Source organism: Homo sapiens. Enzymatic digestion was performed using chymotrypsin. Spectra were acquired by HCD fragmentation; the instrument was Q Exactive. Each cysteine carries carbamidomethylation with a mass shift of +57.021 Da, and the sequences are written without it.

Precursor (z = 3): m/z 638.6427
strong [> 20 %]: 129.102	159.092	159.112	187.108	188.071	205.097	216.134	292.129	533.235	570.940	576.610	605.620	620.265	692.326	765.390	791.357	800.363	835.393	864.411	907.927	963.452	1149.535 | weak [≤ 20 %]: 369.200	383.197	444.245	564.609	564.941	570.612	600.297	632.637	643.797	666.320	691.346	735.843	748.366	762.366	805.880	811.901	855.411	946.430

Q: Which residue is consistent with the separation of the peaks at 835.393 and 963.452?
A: The spacing comes out at 128.059. That corresponds to glutamine (Q), residue mass 128.059.

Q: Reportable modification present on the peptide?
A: Modifications to report: none.

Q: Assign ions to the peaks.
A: 205.097 [y(1)] | 292.129 [y(2)] | 533.235 [y(5)] | 620.265 [y(6)] | 748.366 [y(7)] | 835.393 [y(8)] | 963.452 [y(9)] | 1149.535 [y(10)] | 643.797 [y(11)++] | 692.326 [y(12)++] | 735.843 [y(13)++] | 800.363 [y(14)++] | 864.411 [y(15)++] | 576.610 [y(15)+++] | 907.927 [y(16)++] | 605.620 [y(16)+++] | 187.108 [b(2)] | 444.245 [b(4)] | 765.390 [b(7)] | 383.197 [b(7)++] | 691.346 [b(12)++] | 811.901 [b(15)++] | 855.411 [b(16)++] | 946.430 [y(9)-NH3] | 791.357 [y(14)-H2O++] | 159.112 [a(2)] | 632.637 [precursor-H2O+++] | 216.134 [int. SK] | 159.092 [W immonium]

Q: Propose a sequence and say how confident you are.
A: VSKESPHWQSKSPGSSW (prob. 0.99)